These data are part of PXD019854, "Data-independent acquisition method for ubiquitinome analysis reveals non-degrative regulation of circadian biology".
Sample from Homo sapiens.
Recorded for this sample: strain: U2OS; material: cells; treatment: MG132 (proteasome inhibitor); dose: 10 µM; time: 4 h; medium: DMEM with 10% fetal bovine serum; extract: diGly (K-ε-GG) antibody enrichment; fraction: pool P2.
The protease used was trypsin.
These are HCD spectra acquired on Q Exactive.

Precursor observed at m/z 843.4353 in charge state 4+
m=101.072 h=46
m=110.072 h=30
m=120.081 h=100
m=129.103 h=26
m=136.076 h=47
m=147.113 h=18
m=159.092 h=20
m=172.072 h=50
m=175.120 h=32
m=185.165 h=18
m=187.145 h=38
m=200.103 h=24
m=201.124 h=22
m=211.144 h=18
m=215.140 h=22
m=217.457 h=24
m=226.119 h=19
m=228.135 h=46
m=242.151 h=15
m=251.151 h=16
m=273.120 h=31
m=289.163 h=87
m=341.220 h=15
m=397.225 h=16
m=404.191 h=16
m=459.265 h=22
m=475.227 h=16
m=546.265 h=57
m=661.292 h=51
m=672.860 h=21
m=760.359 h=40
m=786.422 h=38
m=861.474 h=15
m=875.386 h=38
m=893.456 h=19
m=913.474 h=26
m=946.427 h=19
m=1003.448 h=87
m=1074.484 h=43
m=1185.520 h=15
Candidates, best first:
- GNTPLWLAANGGHLDVVQLLVQAGADVDAADNR, 0.90
PTMs: none
Molecular formula: C146H232N44O48
Precursor mass error: +1.6 ppm
Bond coverage: 13 of 32
From protein: Ankyrin repeat domain-containing protein 17 (ANKRD17, O75179)
Position in protein: 1353-1385
Precursor neutral mass: 3369.712 Da
Fragment matches:
mz,ion
289.163,y2
1003.448,y10
546.265,y5
661.292,y6
172.072,b2
228.135,internal VQ
101.072,imm. Q
1074.484,y11
760.359,y7
875.386,y8
175.120,y1
273.120,b3
110.072,imm. H
913.474,b18-H2O(2+)
200.103,internal QA
159.092,imm. W
946.427,y9
211.144,internal PL
251.151,internal HL
475.227,y4
397.225,internal PLW
404.191,y3
242.151,internal QL
341.220,internal VQL
1185.520,y12-NH3